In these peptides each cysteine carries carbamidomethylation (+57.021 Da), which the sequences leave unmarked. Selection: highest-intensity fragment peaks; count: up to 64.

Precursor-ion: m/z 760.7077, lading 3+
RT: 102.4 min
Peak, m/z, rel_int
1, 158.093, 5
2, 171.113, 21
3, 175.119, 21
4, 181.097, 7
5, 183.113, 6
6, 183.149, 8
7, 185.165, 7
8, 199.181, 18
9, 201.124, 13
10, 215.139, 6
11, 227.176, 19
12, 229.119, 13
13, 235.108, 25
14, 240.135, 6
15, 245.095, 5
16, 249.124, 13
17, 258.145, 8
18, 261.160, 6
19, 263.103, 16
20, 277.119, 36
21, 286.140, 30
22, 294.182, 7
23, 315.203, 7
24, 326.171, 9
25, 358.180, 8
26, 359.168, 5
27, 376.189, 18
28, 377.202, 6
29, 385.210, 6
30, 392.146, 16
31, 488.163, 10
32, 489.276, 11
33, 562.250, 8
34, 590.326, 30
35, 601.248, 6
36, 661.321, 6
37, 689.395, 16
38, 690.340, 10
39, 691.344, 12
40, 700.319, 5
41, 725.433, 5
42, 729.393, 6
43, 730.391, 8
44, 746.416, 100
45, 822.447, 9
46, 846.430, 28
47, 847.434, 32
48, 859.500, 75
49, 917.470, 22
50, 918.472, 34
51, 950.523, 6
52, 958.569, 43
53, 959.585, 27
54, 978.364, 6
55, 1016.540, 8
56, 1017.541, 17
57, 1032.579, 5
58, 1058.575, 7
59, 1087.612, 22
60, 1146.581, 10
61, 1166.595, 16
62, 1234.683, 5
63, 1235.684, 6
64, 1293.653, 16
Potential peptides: {"QDMSQFGDSLLVINDEEIVK": "uncertain"}
Measured neutral mass: 2279.101 Da
Peak annotations:
- y6-NH3++, 358.180
- y7, 846.430
- b9-H2O, 978.364
- y9, 1058.575

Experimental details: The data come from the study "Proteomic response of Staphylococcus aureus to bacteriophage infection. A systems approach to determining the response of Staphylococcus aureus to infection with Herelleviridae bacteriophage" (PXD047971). The biological material was derived from Staphylococcus aureus. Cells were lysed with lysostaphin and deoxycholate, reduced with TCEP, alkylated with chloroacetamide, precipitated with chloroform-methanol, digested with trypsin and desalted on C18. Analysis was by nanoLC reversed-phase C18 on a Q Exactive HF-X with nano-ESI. Peptides were generated by digestion with trypsin.